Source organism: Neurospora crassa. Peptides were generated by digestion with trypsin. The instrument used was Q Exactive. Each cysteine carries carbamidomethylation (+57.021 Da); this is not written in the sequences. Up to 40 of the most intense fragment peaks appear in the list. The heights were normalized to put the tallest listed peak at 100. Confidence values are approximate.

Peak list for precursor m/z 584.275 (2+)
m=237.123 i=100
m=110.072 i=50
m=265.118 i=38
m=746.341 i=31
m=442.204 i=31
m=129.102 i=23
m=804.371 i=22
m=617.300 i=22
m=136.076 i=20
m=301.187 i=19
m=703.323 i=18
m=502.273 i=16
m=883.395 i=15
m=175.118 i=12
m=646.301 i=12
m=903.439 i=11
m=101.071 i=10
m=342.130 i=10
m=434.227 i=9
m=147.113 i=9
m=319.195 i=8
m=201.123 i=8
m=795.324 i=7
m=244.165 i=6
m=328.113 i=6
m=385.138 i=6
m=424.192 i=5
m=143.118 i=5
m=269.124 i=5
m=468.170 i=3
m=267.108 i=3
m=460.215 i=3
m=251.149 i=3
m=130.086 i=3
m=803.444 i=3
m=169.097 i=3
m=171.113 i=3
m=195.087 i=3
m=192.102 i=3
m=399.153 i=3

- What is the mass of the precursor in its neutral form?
  1166.535 Da, i.e. (m/z − 1.00728) × 2.

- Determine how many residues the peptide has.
  Its length is 11 residues.

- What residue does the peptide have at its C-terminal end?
  Lysine, i.e. K.

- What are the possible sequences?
  TYVTGPDDATK
Posterior probability: 0.90
Could also be: nothing close

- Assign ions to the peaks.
  237.123	a2
265.118	b2
129.102	y1-H2O
804.371	y8
136.076	Imm-Y
301.187	y3-H2O
703.323	y7
646.301	y6
903.439	y9
434.227	y4
147.113	y1
319.195	y3
201.123	internal VT
328.113	internal PDD
130.086	y1-NH3
399.153	internal PDDA

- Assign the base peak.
  mz=237.123; ion=a2; description=the first 2 residues (TY), charge 1+, minus CO